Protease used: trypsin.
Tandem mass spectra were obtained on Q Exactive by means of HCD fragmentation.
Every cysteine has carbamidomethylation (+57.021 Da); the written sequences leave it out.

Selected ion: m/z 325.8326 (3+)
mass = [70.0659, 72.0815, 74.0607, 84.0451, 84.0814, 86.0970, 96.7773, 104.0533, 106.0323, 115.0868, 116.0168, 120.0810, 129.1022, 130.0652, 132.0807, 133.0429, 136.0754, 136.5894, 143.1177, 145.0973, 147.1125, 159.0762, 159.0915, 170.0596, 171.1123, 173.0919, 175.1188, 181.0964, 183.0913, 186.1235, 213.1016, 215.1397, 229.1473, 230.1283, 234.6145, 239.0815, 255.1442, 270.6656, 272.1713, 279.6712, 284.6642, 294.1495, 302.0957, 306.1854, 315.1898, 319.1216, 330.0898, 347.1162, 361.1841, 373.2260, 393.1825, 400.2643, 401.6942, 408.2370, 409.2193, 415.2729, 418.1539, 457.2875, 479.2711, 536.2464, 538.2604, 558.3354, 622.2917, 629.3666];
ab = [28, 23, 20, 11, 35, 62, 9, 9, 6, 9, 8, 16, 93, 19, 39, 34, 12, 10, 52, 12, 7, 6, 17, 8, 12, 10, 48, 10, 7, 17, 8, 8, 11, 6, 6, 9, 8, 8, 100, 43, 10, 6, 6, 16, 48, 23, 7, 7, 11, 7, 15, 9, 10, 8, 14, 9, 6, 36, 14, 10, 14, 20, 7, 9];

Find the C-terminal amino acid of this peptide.
Arginine, symbol R.

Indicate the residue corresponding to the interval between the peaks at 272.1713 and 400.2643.
Observed 128.0930, residue mass 128.0950, matched to lysine (K).

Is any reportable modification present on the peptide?
No reportable modification.

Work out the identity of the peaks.
175.1188 is y1 +R | 272.1713 is y2 +P | 136.5894 is y2^2 | 400.2643 is y3 +K | 457.2875 is y4 +G | 229.1473 is y4^2 | 558.3354 is y5 +T | 279.6712 is y5^2 | 629.3666 is y6 +A | 315.1898 is y6^2 | 347.1162 is b2 +CW | 418.1539 is b3 +A | 255.1442 is y2-NH3 | 270.6656 is y5-H2O^2 | 306.1854 is y6-H2O^2 | 133.0429 is a1 | 319.1216 is a2 | 145.0973 is int. AT-CO | 159.0762 is int. TG | 173.0919 is int. AT | 186.1235 is int. GK | 70.0659 is immonium P | 74.0607 is immonium T | 84.0814 is immonium K-NH3 | 159.0915 is immonium W

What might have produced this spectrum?
CWATGKPR
Confidence in the match: almost certain

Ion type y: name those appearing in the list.
y1, y2, y3, y4, y5 and y6.